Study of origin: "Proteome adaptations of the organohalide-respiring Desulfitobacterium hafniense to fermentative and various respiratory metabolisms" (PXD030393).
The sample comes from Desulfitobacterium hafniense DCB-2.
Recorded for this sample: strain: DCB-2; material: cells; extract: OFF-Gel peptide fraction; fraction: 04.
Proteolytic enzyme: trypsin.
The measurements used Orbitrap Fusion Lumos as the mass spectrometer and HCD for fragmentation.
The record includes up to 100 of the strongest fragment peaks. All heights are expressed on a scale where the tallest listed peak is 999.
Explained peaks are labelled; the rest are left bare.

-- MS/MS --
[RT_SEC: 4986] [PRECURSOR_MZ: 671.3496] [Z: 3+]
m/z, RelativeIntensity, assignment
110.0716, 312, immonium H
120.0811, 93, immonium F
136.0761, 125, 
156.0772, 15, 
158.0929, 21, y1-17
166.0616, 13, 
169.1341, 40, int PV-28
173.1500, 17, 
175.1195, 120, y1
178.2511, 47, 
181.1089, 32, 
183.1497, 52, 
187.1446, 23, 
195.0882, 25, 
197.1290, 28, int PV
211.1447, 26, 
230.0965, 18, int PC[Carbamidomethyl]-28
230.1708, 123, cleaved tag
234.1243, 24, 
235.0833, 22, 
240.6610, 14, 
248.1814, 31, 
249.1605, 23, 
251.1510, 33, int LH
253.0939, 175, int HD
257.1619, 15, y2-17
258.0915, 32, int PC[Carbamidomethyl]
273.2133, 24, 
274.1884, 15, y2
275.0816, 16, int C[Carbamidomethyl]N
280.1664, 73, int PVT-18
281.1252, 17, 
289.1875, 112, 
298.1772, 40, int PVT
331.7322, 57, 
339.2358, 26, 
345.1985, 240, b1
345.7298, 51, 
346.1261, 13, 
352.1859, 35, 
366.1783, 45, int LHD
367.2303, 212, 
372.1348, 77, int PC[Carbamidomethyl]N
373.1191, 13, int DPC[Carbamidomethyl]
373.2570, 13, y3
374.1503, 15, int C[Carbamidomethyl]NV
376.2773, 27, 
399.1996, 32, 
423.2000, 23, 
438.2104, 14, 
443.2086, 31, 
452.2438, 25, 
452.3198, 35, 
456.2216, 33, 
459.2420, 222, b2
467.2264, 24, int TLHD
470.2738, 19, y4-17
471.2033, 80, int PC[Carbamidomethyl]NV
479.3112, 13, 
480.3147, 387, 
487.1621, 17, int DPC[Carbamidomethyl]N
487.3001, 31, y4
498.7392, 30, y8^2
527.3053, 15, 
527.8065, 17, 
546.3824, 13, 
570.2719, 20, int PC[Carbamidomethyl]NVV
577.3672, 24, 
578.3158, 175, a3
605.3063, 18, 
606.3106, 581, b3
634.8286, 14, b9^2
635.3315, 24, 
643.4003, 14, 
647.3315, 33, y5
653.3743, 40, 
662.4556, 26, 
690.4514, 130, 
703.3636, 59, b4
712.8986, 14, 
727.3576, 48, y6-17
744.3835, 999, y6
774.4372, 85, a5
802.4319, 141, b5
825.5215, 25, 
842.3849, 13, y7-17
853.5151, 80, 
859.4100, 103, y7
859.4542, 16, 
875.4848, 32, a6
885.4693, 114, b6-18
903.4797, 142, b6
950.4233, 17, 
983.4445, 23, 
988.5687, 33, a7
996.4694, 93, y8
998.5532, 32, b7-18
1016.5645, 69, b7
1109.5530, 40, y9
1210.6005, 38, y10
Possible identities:
- [TMT6plex]-N[Deamidated]NFPVTLHDPC[Carbamidomethyl]NVVR (0.98)
Modifications: a TMT 6/10/11-plex tag on the N-terminus, deamidation on N1 and carbamidomethylation on C11; Calculated mass: 2011.0148 Da; Mass error: +6.0 ppm; Bonds covered: 14 of 14; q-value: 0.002; Organism: Desulfitobacterium hafniense; Order taken from the database: none